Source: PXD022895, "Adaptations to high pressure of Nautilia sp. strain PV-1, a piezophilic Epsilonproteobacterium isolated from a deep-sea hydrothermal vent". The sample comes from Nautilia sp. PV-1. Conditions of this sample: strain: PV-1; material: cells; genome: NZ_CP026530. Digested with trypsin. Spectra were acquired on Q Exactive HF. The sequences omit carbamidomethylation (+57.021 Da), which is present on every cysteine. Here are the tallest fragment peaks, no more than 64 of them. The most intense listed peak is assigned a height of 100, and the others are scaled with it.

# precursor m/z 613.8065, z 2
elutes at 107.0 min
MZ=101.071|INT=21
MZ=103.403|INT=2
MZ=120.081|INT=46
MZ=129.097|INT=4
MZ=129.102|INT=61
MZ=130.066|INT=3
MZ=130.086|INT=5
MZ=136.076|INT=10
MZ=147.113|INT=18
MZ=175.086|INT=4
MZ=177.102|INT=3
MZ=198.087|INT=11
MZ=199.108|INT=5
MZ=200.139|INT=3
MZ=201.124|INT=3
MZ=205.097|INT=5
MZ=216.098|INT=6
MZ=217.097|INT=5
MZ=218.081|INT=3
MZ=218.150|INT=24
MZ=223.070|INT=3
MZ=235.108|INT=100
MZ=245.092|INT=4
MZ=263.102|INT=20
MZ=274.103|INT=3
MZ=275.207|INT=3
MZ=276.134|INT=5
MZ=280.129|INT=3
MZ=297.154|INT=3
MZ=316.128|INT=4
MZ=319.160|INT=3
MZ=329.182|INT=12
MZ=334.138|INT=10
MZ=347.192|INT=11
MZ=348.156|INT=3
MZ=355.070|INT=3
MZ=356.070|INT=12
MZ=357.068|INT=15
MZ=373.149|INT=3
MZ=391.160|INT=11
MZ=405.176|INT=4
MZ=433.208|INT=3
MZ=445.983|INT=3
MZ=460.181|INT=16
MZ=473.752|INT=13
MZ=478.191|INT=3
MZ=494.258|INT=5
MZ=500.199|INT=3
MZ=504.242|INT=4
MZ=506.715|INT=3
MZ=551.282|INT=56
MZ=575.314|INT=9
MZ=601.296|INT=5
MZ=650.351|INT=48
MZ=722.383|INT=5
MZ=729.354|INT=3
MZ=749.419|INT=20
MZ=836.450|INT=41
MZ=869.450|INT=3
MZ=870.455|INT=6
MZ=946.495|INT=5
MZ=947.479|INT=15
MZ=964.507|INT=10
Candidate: DFQSVVGFEAK [confident]
PTMs: none; Chemical formula: C56H83N13O18; Precursor mass error: +0.4 ppm; Explained intensity: 83%; Bonds covered: 9 of 10; Observed mass: 1225.598 Da
Annotated peaks:
MZ=101.071|INT=21 imm. Q
MZ=103.403|INT=2 unassigned
MZ=120.081|INT=46 imm. F
MZ=129.097|INT=4 unassigned
MZ=129.102|INT=61 y1-H2O
MZ=130.066|INT=3 unassigned
MZ=130.086|INT=5 y1-NH3
MZ=136.076|INT=10 unassigned
MZ=147.113|INT=18 y1
MZ=175.086|INT=4 unassigned
MZ=177.102|INT=3 int(GF-CO)
MZ=198.087|INT=11 int(QS-H2O)
MZ=199.108|INT=5 unassigned
MZ=200.139|INT=3 y2-H2O
MZ=201.124|INT=3 y2-NH3
MZ=205.097|INT=5 int(GF)
MZ=216.098|INT=6 int(QS)
MZ=217.097|INT=5 unassigned
MZ=218.081|INT=3 unassigned
MZ=218.150|INT=24 y2
MZ=223.070|INT=3 unassigned
MZ=235.108|INT=100 a2
MZ=245.092|INT=4 b2-H2O
MZ=263.102|INT=20 b2
MZ=274.103|INT=3 unassigned
MZ=275.207|INT=3 unassigned
MZ=276.134|INT=5 int(FQ)
MZ=280.129|INT=3 unassigned
MZ=297.154|INT=3 unassigned
MZ=316.128|INT=4 int(GFE-H2O)
MZ=319.160|INT=3 unassigned
MZ=329.182|INT=12 y3-H2O
MZ=334.138|INT=10 int(GFE)
MZ=347.192|INT=11 y3
MZ=348.156|INT=3 int(FEA)
MZ=355.070|INT=3 unassigned
MZ=356.070|INT=12 unassigned
MZ=357.068|INT=15 unassigned
MZ=373.149|INT=3 b3-H2O
MZ=391.160|INT=11 b3
MZ=405.176|INT=4 int(GFEA)
MZ=433.208|INT=3 int(VGFE)
MZ=445.983|INT=3 unassigned
MZ=460.181|INT=16 b4-H2O
MZ=473.752|INT=13 y9-H2O^2
MZ=478.191|INT=3 b4
MZ=494.258|INT=5 y4
MZ=500.199|INT=3 unassigned
MZ=504.242|INT=4 unassigned
MZ=506.715|INT=3 unassigned
MZ=551.282|INT=56 y5
MZ=575.314|INT=9 unassigned
MZ=601.296|INT=5 unassigned
MZ=650.351|INT=48 y6
MZ=722.383|INT=5 unassigned
MZ=729.354|INT=3 unassigned
MZ=749.419|INT=20 y7
MZ=836.450|INT=41 y8
MZ=869.450|INT=3 unassigned
MZ=870.455|INT=6 unassigned
MZ=946.495|INT=5 y9-H2O
MZ=947.479|INT=15 y9-NH3
MZ=964.507|INT=10 y9